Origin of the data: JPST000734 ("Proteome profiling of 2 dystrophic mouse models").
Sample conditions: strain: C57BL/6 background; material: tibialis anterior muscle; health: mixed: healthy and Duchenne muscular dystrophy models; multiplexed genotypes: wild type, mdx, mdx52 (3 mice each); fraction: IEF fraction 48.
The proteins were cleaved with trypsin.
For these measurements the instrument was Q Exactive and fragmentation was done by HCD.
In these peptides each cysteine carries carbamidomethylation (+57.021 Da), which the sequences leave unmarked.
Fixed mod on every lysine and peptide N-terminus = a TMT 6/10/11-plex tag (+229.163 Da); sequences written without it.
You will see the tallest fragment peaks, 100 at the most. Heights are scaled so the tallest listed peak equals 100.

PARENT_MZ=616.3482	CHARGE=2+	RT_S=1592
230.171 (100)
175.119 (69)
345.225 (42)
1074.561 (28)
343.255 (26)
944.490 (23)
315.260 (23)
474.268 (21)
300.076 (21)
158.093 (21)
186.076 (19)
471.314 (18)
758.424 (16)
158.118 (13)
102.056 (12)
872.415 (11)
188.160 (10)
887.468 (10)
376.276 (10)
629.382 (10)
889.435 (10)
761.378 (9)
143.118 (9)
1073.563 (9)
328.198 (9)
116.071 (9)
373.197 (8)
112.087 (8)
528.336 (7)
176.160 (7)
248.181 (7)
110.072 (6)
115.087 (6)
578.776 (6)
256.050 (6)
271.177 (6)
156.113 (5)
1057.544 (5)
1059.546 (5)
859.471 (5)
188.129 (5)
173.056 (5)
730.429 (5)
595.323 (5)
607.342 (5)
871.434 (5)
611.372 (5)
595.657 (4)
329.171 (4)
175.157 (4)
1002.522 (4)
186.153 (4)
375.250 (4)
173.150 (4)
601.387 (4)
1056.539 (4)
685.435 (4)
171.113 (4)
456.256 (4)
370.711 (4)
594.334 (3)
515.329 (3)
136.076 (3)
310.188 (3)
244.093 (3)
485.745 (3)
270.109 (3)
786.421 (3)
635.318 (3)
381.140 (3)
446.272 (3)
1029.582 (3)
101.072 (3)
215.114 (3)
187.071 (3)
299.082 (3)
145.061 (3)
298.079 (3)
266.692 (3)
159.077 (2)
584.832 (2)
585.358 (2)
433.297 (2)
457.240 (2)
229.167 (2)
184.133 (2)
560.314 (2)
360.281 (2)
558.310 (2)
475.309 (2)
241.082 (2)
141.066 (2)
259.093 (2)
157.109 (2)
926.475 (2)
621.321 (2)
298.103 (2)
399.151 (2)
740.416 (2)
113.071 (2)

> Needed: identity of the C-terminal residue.
R = arginine.

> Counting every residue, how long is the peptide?
9 residues long.

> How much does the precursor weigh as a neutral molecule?
Multiplying (m/z − 1.00728) by 2 gives a neutral mass of 1230.682 Da.

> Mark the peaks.
tag ion 230.171
y1 175.119
y3 345.225
b1 343.255
b7 944.490
a1 315.260
y4 474.268
y1-NH3 158.093
b2 471.314
b5 758.424
imm E 102.056
y8-NH3 872.415
b6 887.468
b4 629.382
y8 889.435
y7 761.378
internal-GI-CO 143.118
y3-NH3 328.198
imm R-NH3 112.087
b3 528.336
y2-NH3 271.177
a6 859.471
a5 730.429
p-H2O++ 607.342
y8-H2O 871.434
b4-H2O 611.372
a4 601.387
internal-GI 171.113
y4-H2O 456.256
imm Q 101.072
internal-EG 187.071
internal-GT 159.077
y4-NH3 457.240
internal-EE-H2O 241.082
internal-GT-H2O 141.066
internal-EE 259.093
y1-H2O 157.109
b7-H2O 926.475
b5-H2O 740.416

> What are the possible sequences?
* IQGTEEGIR (almost certain, 99%)